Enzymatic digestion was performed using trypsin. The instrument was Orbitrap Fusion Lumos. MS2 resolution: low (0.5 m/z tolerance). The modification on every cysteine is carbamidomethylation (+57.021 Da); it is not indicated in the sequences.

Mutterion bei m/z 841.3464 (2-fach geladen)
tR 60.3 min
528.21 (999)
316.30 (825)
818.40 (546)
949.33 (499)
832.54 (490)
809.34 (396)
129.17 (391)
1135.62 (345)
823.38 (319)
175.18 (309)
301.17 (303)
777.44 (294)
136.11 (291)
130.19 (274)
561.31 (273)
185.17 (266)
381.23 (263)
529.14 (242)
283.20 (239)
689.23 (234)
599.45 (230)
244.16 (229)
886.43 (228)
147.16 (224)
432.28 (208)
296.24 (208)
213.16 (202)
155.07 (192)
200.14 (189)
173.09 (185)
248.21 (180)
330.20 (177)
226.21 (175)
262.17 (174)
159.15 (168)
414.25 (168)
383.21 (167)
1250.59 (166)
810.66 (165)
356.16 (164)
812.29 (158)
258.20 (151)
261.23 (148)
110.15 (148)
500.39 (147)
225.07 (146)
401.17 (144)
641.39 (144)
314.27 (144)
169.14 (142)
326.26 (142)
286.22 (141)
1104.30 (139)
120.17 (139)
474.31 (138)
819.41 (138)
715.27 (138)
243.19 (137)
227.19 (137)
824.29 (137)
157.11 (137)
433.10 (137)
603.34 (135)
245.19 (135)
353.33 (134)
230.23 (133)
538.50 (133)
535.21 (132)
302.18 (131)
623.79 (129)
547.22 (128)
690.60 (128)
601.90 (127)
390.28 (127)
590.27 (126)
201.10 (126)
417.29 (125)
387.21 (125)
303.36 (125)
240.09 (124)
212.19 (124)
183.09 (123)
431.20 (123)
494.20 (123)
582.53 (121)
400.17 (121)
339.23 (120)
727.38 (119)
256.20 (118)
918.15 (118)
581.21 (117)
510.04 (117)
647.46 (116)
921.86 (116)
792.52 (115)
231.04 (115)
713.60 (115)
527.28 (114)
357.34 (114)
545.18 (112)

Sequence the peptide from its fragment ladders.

The precursor ion at m/z 841.3464 carries charge 2+, so its neutral mass is 1680.678 Da.

The y ladder begins at 19.018 (water plus a proton) and is read from the C-terminus:
y1 175.18: +156.16 = R
y 561.31: +386.13 = residues not identified by this step
y 689.23: +127.92 = K/Q
y 818.40: +129.17 = E
y 949.33: +130.93 = M
y 1135.62: +186.29 = W
y 1250.59: +114.97 = D
From the last y ion to the whole peptide (MH+): 431.10 = residues not identified by this step

b ions, from the N-terminus, starting at a proton (1.007):
b 129.17: +128.16 = a gap (could be K/Q, or A + G, in either order)
b 200.14: +70.97 = A
b 301.17: +101.03 = T
b 547.22: +246.05 = a gap (could be D + M, or F + V, or M(+15.99) + V, in either order)

b 301.17 plus y 1250.59 differs from the neutral mass plus two protons by 130.93 = M

Putting the steps together: [gap 128.16]ATMDWME(K/Q)[gap 386.13]R. This is not a full sequence.

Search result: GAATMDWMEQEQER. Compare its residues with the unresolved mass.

Gap 128.16 -> GA (128.059)
Gap 386.13 -> EQE (386.144)
The whole peptide comes to 1680.687 Da, against 1680.678 measured.

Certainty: 0.99
Annotation: y6 818.40; y7 949.33; p-H2O++ 832.54; b2 129.17; y8 1135.62; y1 175.18; b4 301.17; y12++ 777.44; y4 561.31; b4-H2O 283.20; y5 689.23; y3 or b5 432.28; b3 200.14; imm W 159.15; b5-H2O or y3-H2O 414.25; y9 1250.59; y2-H2O 286.22; y6 isotope 819.41; y1-H2O 157.11; b6 547.22